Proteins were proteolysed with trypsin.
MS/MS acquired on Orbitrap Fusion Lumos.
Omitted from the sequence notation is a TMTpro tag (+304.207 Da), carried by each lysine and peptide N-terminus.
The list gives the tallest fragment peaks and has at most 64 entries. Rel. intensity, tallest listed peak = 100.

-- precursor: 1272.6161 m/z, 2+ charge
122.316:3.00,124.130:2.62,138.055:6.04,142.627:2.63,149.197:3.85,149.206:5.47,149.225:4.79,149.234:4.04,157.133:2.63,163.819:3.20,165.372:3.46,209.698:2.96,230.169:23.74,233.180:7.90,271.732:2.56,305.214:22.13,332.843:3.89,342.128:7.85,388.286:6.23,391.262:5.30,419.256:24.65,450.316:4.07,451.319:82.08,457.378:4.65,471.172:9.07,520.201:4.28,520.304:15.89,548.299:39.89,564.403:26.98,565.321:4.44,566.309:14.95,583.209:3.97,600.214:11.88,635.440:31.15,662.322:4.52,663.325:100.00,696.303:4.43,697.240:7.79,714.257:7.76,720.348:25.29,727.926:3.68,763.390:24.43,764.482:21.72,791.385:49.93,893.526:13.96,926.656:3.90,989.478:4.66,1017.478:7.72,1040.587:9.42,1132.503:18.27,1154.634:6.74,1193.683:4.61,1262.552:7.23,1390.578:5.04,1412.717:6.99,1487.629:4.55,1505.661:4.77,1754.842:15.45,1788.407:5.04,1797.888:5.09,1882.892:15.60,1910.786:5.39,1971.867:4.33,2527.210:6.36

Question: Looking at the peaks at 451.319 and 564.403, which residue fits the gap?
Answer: Observed difference: 113.084. Matching residue: leucine or isoleucine (L/I). Residue mass: 113.084.

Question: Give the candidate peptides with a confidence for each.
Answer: NEN[+0.9840]GAPEDEENFEEAIK, probability 0.99

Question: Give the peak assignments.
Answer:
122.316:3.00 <?>,124.130:2.62 <?>,138.055:6.04 <?>,142.627:2.63 <?>,149.197:3.85 <?>,149.206:5.47 <?>,149.225:4.79 <?>,149.234:4.04 <?>,157.133:2.63 <?>,163.819:3.20 <?>,165.372:3.46 <?>,209.698:2.96 <?>,230.169:23.74 <?>,233.180:7.90 <?>,271.732:2.56 <?>,305.214:22.13 <tag ion>,332.843:3.89 <?>,342.128:7.85 <internal-PED>,388.286:6.23 <?>,391.262:5.30 <a1>,419.256:24.65 <b1>,450.316:4.07 <?>,451.319:82.08 <y1>,457.378:4.65 <?>,471.172:9.07 <internal-PEDE>,520.201:4.28 <internal-EENF>,520.304:15.89 <a2>,548.299:39.89 <b2>,564.403:26.98 <y2>,565.321:4.44 <?>,566.309:14.95 <?>,583.209:3.97 <?>,600.214:11.88 <internal-PEDEE>,635.440:31.15 <y3>,662.322:4.52 <?>,663.325:100.00 <b3>,696.303:4.43 <?>,697.240:7.79 <?>,714.257:7.76 <internal-PEDEEN>,720.348:25.29 <b4>,727.926:3.68 <?>,763.390:24.43 <a5>,764.482:21.72 <y4>,791.385:49.93 <b5>,893.526:13.96 <y5>,926.656:3.90 <?>,989.478:4.66 <a7>,1017.478:7.72 <b7>,1040.587:9.42 <y6>,1132.503:18.27 <b8>,1154.634:6.74 <y7>,1193.683:4.61 <?>,1262.552:7.23 <?>,1390.578:5.04 <b10>,1412.717:6.99 <y9>,1487.629:4.55 <?>,1505.661:4.77 <?>,1754.842:15.45 <?>,1788.407:5.04 <?>,1797.888:5.09 <?>,1882.892:15.60 <?>,1910.786:5.39 <?>,1971.867:4.33 <?>,2527.210:6.36 <?>

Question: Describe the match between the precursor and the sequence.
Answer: A theoretical m/z of 1272.6153 puts the error at +0.6 ppm.

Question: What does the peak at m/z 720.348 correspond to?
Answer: The annotation at m/z 720.348 is b4, which stands for the first 4 residues (NENG), charge 1+.

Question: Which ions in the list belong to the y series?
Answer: y1, y2, y3, y4, y5, y6, y7 and y9.

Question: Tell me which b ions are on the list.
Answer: b1, b2, b3, b4, b5, b7, b8 and b10.